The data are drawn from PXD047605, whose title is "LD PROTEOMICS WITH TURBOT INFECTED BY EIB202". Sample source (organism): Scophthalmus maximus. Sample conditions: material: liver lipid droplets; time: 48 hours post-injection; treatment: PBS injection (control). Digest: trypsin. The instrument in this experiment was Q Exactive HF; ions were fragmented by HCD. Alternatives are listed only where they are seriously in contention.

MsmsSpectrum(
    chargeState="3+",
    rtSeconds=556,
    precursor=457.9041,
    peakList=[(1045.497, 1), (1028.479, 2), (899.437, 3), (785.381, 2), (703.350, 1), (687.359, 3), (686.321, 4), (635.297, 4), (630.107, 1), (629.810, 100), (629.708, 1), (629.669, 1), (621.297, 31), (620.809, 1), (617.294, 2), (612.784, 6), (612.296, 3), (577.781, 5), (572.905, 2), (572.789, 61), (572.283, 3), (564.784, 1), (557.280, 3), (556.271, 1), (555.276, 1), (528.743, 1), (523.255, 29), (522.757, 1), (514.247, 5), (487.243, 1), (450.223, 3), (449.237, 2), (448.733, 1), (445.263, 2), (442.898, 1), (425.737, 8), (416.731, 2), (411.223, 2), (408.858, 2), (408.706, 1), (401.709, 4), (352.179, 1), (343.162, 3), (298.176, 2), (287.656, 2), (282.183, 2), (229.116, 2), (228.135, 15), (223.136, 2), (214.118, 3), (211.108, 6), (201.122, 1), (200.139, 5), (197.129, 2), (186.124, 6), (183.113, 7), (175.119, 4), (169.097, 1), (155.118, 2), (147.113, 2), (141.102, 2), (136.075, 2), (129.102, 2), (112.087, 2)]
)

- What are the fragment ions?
  y(1)+ = 175.119 | y(3)+ = 445.263 | y(3)++ = 223.136 | y(4)++ = 287.656 | y(5)+ = 703.350 | y(5)++ = 352.179 | y(6)++ = 401.709 | y(8)+ = 1045.497 | y(8)++ = 523.255 | y(9)++ = 572.789 | y(10)++ = 629.810 | b(2)+ = 228.135 | y(4)-NH3+ = 557.280 | y(5)-NH3+ = 686.321 | y(6)-NH3+ = 785.381 | y(7)-NH3+ = 899.437 | y(7)-NH3++ = 450.223 | y(8)-NH3+ = 1028.479 | y(8)-H2O++ = 514.247 | y(10)-H2O++ = 620.809 | y(10)-NH3++ = 621.297 | b(2)-NH3+ = 211.108 | a(2)+ = 200.139 | int NV-CO = 186.124 | int VE-CO = 201.122 | int NV = 214.118 | int VE = 229.116 | int NVE = 343.162 | immonium R-NH3 = 112.087

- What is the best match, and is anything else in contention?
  {"INVENVEENRR": 0.99}